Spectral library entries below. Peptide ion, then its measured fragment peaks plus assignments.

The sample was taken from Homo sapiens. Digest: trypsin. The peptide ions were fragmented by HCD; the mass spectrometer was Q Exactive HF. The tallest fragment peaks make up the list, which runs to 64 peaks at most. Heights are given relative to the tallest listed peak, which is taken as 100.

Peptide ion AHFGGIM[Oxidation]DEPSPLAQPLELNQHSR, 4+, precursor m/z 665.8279
145.0605 5
157.0970 11 internal-PS-CO
167.0815 5 internal-PS-H2O
174.0548 16
175.1189 14 y1
183.1489 24 internal-PL-CO
185.0916 11 internal-PS
186.0867 9
192.0762 6
209.1038 21 b2
211.1437 21 internal-PL
235.1434 8
245.0768 9 internal-DE
246.1557 19
262.1511 5 y2
263.0693 9 internal-M[Oxidation]D
273.1184 6
282.1807 14 internal-PLA
299.2075 5
305.1343 5
323.1451 8
356.1711 11 b3
395.2298 5 internal-PSPL
399.2092 5 y3
410.1778 7
410.2396 14 internal-PLAQ
463.2045 6
466.2639 5 internal-PSPLA
470.2140 10 b5
481.2142 7
503.2582 13
547.2930 15 y9^2
555.3047 10 a6
560.2783 100
564.2500 6
582.2620 8
583.2989 37 b6
594.3261 5 internal-PSPLAQ
602.3190 7 y10-H2O^2
602.8135 7
641.3106 10 y5
647.2807 6
659.3466 47
683.3087 5
700.3320 7
730.3347 8 b7
751.9088 9 y13^2
754.3964 13 y6
781.3596 6 b8-CH4SO
822.4102 38
845.3589 13 b8
883.4371 16 y7
901.3812 7
910.4081 5 b9-CH4SO
974.4023 11 b9
988.4122 6
996.5229 9 y8
1045.4403 5
1076.5431 7 y9-NH3
1093.5737 87 y9
1173.4951 12
1204.6096 7 y10-NH3
1221.6300 13 y10
1292.6725 14 y11
Confidence: high, 99%

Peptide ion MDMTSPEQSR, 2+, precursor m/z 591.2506
147.1128 29
157.1086 7 y1-H2O
158.0924 11 y1-NH3
171.0762 9
173.1288 8
174.0578 9
175.1188 74 y1
183.1492 95
189.0867 9
199.1076 9
201.0687 14
201.1229 10
211.1428 28
215.1394 12
217.0823 10
219.0793 21 a2
227.1024 25
245.1243 7 y2-NH3
247.0748 57 b2
262.1499 9 y2
280.1655 13
294.1817 10
298.1385 26
298.1771 19
302.8277 8
305.1618 8
308.6555 12 y5^2
355.1657 8
360.1506 7
365.2184 21
378.1159 11 b3
390.2076 20 y3
413.2215 9
417.2123 12
421.2557 20
459.2215 8
483.7697 12
484.2624 12
543.3477 18
595.2828 15
599.2745 13 y5-NH3
612.3213 17
616.3054 70 y5
631.3004 18
640.3091 24
683.3574 25
703.3381 60 y6
704.1140 8
754.3955 42
755.4098 9
804.3822 51 y7
836.4249 8
869.4788 13
879.4152 10
883.4341 20
884.4223 7
919.4565 9
935.4211 34 y8
953.4551 9
966.5125 7
970.4725 100
1050.4468 22 y9
1054.5493 8
1083.5509 26
Confidence: high, 99%

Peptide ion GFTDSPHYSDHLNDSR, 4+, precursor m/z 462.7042
147.1125 15
158.0927 7 y1-NH3
166.0617 10
171.0766 12
173.1285 100
175.1188 16 y1
177.1022 89 a2
189.0866 9
195.0757 13
195.1131 7
199.1074 7
201.1236 29
205.0972 14 b2
207.1246 7
209.0914 9
212.8355 18
217.0817 21
219.1342 23
233.1648 79
235.1190 22
244.1299 16
244.1656 19
249.1246 12
261.1597 31
262.1508 100 y2
268.1659 11
273.1341 8
275.2078 13
277.1180 15
301.1294 12
306.1446 7 b3
323.2077 8
331.1603 7
341.1129 18
341.2183 57
359.0282 49
371.1843 7 y6^2
377.1759 8 y3
415.1834 7 y10^3
429.0917 10
437.2376 24
438.2715 71
474.1927 7 y4-NH3
491.2211 41 y4
503.1915 10 internal-HYSD
517.3169 11
535.3242 96
553.7462 14 y9^2
583.2819 9
593.8351 9
599.2626 13
600.2403 9 internal-PHYSD
604.3055 28 y5
622.2760 12 y10^2
646.3569 23
647.3691 14
664.3700 16
727.3628 11
741.3651 19 y6
811.4375 17
873.4682 42
943.4275 18 y8
944.4169 9
1106.4742 17 y9
Confidence: high, 99%

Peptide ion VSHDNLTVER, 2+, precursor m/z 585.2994
147.1128 5
158.0923 5 y1-NH3
159.1122 7 a2
172.0709 9
175.1187 39 y1
197.1040 8 internal-SH-CO
197.1279 5
208.0715 8
212.1022 6
213.1454 15
213.1827 32
213.2036 18
225.0984 32 internal-SH
227.1053 7
229.0290 9
235.0823 8
240.1335 5
241.0933 6
246.1560 15
253.0925 24 internal-HD
265.0790 7
269.1259 6
272.1283 5
288.1444 9
302.8372 5
304.1613 6 y2
306.1538 6 b3-H2O
321.4130 6
324.1659 6 b3
340.1248 10 internal-SHD
343.0133 5
403.2271 10 y3
406.2300 8
439.1954 6 b4
444.2087 6 internal-DNLT
483.2451 12 y8-H2O^2
484.2322 6
487.2500 5 y4-NH3
492.2483 64 y8^2
504.2770 23 y4
518.2494 6
522.2430 5
526.7534 7 y9-H2O^2
535.7602 20 y9^2
538.2554 7
617.3622 13 y5
653.2805 8
685.2612 11
714.3777 14 y6-NH3
724.3200 13
731.4028 58 y6
749.3622 8 b7-H2O
798.3497 10
807.3578 16
811.4415 21
829.4136 5
843.4128 5
844.4144 8
846.2632 8
846.4307 100 y7
894.3953 6
983.4963 10 y8
984.4854 7
1070.5188 9 y9
Confidence: high, 99%